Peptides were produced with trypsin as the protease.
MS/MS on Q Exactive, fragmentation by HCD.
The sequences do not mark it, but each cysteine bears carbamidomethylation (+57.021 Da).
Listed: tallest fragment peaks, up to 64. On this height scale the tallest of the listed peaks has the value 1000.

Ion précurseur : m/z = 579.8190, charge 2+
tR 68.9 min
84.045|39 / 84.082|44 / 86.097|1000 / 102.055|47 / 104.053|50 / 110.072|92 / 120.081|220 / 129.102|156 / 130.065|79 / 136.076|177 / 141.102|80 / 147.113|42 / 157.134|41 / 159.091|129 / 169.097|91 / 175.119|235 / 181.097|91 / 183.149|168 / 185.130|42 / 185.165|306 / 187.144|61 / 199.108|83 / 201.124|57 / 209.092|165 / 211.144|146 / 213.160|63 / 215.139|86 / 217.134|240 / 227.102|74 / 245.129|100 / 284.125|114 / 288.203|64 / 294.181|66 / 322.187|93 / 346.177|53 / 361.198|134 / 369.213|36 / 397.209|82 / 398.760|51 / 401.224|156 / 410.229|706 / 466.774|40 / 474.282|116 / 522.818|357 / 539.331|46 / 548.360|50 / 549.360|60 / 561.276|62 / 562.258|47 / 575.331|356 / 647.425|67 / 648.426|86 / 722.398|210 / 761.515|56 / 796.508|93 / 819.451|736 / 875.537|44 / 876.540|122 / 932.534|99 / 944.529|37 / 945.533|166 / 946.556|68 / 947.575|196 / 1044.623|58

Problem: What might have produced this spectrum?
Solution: EPLPFTLWR
Estimated confidence: firm, 99%

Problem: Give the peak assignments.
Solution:
ion	m/z
y1	175.119
y2	361.198
y3	474.282
y4	575.331
y5	722.398
y6	819.451
y6²⁺	410.229
y7	932.534
y7²⁺	466.774
b2	227.102
y6-H2O²⁺	401.224
b2-H2O	209.092
a1	102.055
a2	199.108
internal PL-CO	183.149
internal TL-CO	187.144
internal PL	211.144
internal TL	215.139
internal PF-CO	217.134
internal PF	245.129
internal PFT	346.177
imm E-H2O	84.045
imm L/I	86.097
imm F	120.081
imm W	159.091

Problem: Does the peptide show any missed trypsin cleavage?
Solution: No missed sites.